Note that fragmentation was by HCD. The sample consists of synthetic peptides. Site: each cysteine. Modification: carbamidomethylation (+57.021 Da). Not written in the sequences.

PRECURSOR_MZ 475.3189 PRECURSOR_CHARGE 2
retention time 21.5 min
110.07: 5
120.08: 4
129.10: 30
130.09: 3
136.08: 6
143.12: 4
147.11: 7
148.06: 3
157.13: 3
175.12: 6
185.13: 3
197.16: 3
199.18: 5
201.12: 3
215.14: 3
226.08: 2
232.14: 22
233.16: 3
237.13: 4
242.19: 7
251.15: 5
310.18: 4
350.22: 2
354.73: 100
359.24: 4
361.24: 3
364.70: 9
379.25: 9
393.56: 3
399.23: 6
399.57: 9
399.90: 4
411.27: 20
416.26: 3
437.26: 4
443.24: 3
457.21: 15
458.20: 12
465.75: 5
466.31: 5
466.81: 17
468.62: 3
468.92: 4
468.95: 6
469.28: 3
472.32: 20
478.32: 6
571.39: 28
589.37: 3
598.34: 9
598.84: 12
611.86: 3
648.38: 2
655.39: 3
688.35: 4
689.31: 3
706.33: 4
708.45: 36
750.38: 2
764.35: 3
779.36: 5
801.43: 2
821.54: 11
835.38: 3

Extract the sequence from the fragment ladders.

The 2+ precursor ion, m/z 475.3189, has neutral mass 948.623 Da.

y series, read from the C-terminus, beginning at water plus a proton (19.018):
y1 175.12: +156.10 = R
y3 359.24: +184.12 = a gap, perhaps A + L/I
y4 472.32: +113.08 = L/I
y5 571.39: +99.07 = V
y6 708.45: +137.06 = H
y7 821.54: +113.09 = L/I
Last y -> MH+ (whole peptide): 128.09 = K

b series, N-terminal residue first, counted from a proton (1.007):
b2 242.19: +241.18 = a gap, perhaps K + L/I
b3 379.25: +137.06 = H
b4 478.32: +99.07 = V

The steps fix KLHVL<gap 184.12>R, where a mass stands for residues that they leave open. L = Leu or Ile.

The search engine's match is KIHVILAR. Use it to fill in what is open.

184.12 = LA (calculated 184.121)
Whole peptide: calculated 948.623 Da, measured 948.623.

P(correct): 99%
Fragment ions: 175.12 y1, 359.24 y3, 472.32 y4, 571.39 y5, 708.45 y6, 354.73 y6^2+, 821.54 y7, 411.27 y7^2+, 242.19 b2, 379.25 b3, 478.32 b4, 361.24 b3-H2O, 466.31 prec-H2O^2+, 466.81 prec-NH3^2+, 157.13 internal-LA-CO, 185.13 internal-LA, 237.13 internal-HV, 251.15 internal-IH, 350.22 internal-IHV, 110.07 imm. H